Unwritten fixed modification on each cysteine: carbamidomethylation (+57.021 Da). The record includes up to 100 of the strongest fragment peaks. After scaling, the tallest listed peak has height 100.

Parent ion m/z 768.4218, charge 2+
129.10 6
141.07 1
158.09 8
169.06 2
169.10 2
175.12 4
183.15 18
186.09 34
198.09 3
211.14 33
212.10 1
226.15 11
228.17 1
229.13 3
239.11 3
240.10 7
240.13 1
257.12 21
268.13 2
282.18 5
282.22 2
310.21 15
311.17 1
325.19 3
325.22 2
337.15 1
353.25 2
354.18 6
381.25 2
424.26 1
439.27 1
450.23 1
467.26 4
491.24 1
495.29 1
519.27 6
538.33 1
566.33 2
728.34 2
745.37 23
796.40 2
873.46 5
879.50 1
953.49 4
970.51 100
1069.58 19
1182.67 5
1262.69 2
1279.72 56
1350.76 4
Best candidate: NAAPIVPKPEACIR
Confidence in the match: 0.99
Formula: C67H114N20O19S; Calculated monoisotopic mass: 1534.8290 Da; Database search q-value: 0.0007; Neutral mass: 1534.829 Da
Peaks accounted for: 970.51 = y8, 1279.72 = y11, 186.09 = b2, 211.14 = PI internal, 745.37 = y6, 257.12 = b3, 1069.58 = y9, 183.15 = PI-28 internal, 310.21 = PIV internal, 226.15 = PK internal, 158.09 = a2, 240.10 = b3-17, 519.27 = y4, 354.18 = b4, 282.18 = API internal, 1182.67 = y10, 873.46 = y7, 1350.76 = y12, 953.49 = y8-17, 175.12 = y1, 467.26 = b5, 239.11 = b3-18, 229.13 = a3, 169.06 = b2-17, 169.10 = AP internal, 381.25 = APIV internal, 1262.69 = y11-17, 728.34 = y6-17, 566.33 = b6, 325.22 = VPK internal, 337.15 = b4-17, 450.23 = b5-17, 439.27 = a5, 538.33 = a6, 240.13 = AAP internal

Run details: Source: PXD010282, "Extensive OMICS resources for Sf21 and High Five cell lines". The study covers Spodoptera frugiperda and Trichoplusia ni. Recorded for this sample: strain: Sf21; material: cells; extract: tryptic peptides, high pH reversed-phase prefractionated; method: MaxQuant Andromeda peak list, HCD FTMS. Enzyme: trypsin. Processing: isotope clusters collapsed and converted to charge 1; other peaks left as measured.